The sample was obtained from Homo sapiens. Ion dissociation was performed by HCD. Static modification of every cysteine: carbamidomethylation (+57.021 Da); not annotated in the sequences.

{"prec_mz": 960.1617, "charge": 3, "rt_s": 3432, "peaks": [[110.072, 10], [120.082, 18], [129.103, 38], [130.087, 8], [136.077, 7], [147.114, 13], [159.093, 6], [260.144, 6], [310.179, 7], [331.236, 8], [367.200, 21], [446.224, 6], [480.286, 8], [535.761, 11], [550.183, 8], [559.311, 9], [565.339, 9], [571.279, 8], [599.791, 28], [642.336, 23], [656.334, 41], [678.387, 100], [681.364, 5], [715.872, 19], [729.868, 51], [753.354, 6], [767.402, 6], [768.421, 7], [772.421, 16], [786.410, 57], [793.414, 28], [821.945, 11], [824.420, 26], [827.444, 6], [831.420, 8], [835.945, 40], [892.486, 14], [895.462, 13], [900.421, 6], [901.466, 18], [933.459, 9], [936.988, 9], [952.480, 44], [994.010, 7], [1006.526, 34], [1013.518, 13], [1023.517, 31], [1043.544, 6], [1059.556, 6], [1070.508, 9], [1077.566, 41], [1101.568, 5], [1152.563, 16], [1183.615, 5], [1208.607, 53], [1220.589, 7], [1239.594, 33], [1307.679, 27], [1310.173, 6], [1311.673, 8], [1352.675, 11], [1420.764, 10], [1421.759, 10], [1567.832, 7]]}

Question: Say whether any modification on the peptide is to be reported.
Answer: Nope.

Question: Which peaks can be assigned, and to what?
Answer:
* 147.114 = y1
* 310.179 = y2
* 367.200 = y3
* 480.286 = y4
* 678.387 = y6
* 793.414 = y7
* 892.486 = y8
* 1006.526 = y9
* 1077.566 = y10
* 1208.607 = y11
* 1307.679 = y12
* 1420.764 = y13
* 1567.832 = y14
* 1310.173 = y24++
* 260.144 = b2
* 446.224 = b3
* 559.311 = b4
* 933.459 = b8
* 1070.508 = b9
* 535.761 = b9++
* 571.279 = b10++
* 599.791 = b11++
* 1311.673 = b12
* 656.334 = b12++
* 729.868 = b13++
* 786.410 = b14++
* 835.945 = b15++
* 901.466 = b16++
* 936.988 = b17++
* 994.010 = b18++
* 1043.544 = b19++
* 129.103 = y1-H2O
* 130.087 = y1-NH3
* 1059.556 = y10-H2O
* 110.072 = imm(H)
* 120.082 = imm(F)
* 136.077 = imm(Y)
* 159.093 = imm(W)
* 1421.759 = y13 iso1

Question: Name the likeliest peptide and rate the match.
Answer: KMWISSAEHAGLFLVMANVDPTIGYK
Confidence: near certain